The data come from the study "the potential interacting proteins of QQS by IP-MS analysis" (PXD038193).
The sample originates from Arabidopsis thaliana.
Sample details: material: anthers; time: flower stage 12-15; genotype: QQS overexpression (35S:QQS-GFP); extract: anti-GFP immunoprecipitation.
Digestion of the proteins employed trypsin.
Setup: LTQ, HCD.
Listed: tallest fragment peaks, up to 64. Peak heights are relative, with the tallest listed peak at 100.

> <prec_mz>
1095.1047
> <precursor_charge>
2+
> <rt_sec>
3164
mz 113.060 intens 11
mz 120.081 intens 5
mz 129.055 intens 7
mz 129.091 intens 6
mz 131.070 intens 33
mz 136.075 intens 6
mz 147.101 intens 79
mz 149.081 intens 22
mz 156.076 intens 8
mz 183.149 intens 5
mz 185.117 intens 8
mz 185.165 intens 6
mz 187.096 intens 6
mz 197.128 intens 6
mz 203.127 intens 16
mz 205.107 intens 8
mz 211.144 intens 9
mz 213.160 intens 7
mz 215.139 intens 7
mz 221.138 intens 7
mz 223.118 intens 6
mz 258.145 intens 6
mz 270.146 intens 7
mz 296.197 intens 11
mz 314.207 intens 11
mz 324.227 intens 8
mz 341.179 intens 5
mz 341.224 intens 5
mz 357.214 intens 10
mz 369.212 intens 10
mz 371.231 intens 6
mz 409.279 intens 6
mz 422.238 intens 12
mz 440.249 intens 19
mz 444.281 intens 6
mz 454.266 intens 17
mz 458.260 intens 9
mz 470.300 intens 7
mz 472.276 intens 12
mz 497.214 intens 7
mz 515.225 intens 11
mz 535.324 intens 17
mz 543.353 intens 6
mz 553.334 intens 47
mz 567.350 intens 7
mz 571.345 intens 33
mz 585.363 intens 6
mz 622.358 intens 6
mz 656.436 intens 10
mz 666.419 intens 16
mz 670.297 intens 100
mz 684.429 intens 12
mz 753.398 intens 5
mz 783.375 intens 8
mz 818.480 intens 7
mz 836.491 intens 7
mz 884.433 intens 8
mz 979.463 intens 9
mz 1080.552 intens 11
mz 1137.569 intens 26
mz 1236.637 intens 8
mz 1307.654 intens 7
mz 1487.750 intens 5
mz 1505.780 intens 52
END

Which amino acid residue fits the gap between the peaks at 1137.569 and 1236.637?
For a gap of 99.068, the match is valine (V), with residue mass 99.068.

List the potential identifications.
VITLSGIPTAVGPVTIPGC[Carbamidomethyl]TVH (confident, 99%)

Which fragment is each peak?
y6 at 670.297, y15 at 1505.780, b6-H2O at 553.334, b6 at 571.345, y11 at 1137.569, b7-H2O at 666.419, b7 at 684.429, b3 at 314.207, b3-H2O at 296.197, y10 at 1080.552, internal PGC[Carbamidomethyl]TV at 515.225, internal GIPT at 369.212, a7 at 656.436, internal IP at 211.144, y1 at 156.076, y8 at 884.433, y12 at 1236.637, y7 at 783.375, internal IT at 215.139, b2 at 213.160, internal PTA at 270.146, b4-H2O at 409.279, a6 at 543.353, internal LSGI at 371.231, internal LSG at 258.145, internal PV at 197.128, a2 at 185.165, y15²⁺ at 753.398, internal IP-CO at 183.149

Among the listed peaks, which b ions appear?
b2, b3, b6 and b7.

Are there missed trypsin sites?
No missed cleavages.

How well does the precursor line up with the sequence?
The expected m/z is 1095.1036, making the error +1.0 ppm.

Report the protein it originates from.
Trafficking protein particle complex II-specific subunit 120 homolog (TRS120, Q9FY61), residues 620 to 641 (other genes whose proteins hold it: 2).